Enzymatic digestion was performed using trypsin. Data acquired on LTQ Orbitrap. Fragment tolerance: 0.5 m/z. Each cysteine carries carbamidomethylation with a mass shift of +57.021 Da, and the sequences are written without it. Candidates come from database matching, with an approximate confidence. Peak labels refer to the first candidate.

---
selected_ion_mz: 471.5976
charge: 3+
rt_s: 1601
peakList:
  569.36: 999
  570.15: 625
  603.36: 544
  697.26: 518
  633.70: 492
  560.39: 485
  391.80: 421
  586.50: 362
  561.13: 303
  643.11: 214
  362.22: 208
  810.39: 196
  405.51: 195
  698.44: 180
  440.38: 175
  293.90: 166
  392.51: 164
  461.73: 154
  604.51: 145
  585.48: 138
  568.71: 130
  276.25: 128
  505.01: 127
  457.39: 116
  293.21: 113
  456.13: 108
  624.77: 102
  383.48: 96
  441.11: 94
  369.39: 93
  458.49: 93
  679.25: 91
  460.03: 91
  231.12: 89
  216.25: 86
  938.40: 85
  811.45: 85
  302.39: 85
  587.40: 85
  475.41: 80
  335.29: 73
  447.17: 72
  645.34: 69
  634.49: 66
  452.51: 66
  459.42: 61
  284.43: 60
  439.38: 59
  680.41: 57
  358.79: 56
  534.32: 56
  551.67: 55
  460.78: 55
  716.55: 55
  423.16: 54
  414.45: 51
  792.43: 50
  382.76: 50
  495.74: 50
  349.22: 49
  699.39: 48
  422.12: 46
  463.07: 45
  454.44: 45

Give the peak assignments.
362.22 -> y3, 475.41 -> y4, 603.36 -> y5, 302.39 -> y5²⁺, 716.55 -> y6, 358.79 -> y6²⁺, 440.38 -> y7²⁺, 505.01 -> y8²⁺, 569.36 -> y9²⁺, 276.25 -> b2, 534.32 -> b4, 697.26 -> b5, 349.22 -> b5²⁺, 810.39 -> b6, 938.40 -> b7, 495.74 -> y8-H2O²⁺, 679.25 -> b5-H2O, 792.43 -> b6-H2O, 460.78 -> b7-H2O²⁺, 633.70 -> b10²⁺ or y10²⁺, 604.51 -> y5+i, 698.44 -> b5+i, 811.45 -> b6+i

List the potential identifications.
{"FKEEYIQLSKK": "99%"}

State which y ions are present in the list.
y3, y4, y5, y6, y7, y8 and y9.

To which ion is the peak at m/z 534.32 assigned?
m/z: 534.32 | Ion: b4 | Description: the first 4 residues (FKEE), charge 1+

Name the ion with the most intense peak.
The peak at m/z 569.36 belongs to y9²⁺, i.e. the last 9 residues (EEYIQLSKK), charge 2+.